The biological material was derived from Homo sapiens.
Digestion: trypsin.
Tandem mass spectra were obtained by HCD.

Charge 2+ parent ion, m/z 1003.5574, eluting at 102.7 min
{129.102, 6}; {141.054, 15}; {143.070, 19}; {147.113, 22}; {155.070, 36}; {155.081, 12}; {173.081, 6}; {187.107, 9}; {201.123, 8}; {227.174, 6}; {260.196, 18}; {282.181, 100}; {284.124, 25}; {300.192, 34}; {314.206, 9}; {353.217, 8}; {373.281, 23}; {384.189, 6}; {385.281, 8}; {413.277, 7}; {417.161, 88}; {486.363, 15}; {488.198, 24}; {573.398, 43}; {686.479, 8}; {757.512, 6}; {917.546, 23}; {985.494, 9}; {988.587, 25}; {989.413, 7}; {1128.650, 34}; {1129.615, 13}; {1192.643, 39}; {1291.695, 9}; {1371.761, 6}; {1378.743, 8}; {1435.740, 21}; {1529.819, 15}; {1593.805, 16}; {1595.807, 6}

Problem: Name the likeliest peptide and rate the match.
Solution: VSIIGTGSVGM(ox)AC(cam)AISILLK
How sure: confident, 99%
Also possible: nothing close

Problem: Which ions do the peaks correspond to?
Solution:
  147.11 y1
  260.20 y2
  373.28 y3
  486.36 y4
  573.40 y5
  686.48 y6
  757.51 y7
  917.55 y8
  988.59 y9
  1192.64 y11
  1291.70 y12
  1378.74 y13
  187.11 b2
  300.19 b3
  413.28 b4
  129.10 y1-H2O
  1128.65 y11-CH4SO
  1371.76 y14-CH4SO
  282.18 b3-H2O
  385.28 a4
  201.12 internal SI
  227.17 internal II
  314.21 internal SII